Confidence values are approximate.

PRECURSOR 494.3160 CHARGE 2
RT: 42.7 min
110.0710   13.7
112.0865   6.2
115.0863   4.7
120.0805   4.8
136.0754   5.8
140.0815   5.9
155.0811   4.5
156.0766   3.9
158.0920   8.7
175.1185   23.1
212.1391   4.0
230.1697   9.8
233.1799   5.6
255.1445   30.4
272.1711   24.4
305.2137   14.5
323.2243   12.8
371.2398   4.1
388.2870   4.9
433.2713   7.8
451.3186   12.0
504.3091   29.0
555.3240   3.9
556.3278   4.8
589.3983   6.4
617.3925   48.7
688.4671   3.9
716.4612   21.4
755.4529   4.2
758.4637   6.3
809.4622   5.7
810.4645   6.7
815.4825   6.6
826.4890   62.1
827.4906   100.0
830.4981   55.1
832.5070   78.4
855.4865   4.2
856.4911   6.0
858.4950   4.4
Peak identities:
112.0865  imm(R-NH3)
158.0920  y1-NH3
175.1185  y1
255.1445  y2-NH3
272.1711  y2
305.2137  tag ion
371.2398  y3
433.2713  b2
504.3091  b3
589.3983  a4
617.3925  b4
688.4671  a5
716.4612  b5
Top hit: (tmtpro)-GAALVPR [0.99]
Modified residues: a TMTpro tag on the N-terminus | Formula: C38[13C]7H79N11[15N]2O11 | Precursor mass error: -2.3 ppm | Cleavages seen: 5 of 6 | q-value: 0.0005 | Protein: Coronin-7 (CORO7, P57737) | Residues: 311-317 | Protein's organism: Homo sapiens | Residues whose order the peaks leave open: G1-A2

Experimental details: Source organism: Homo sapiens. For digestion, trypsin was used. For these measurements the instrument was Orbitrap Exploris 480 and fragmentation was done by HCD.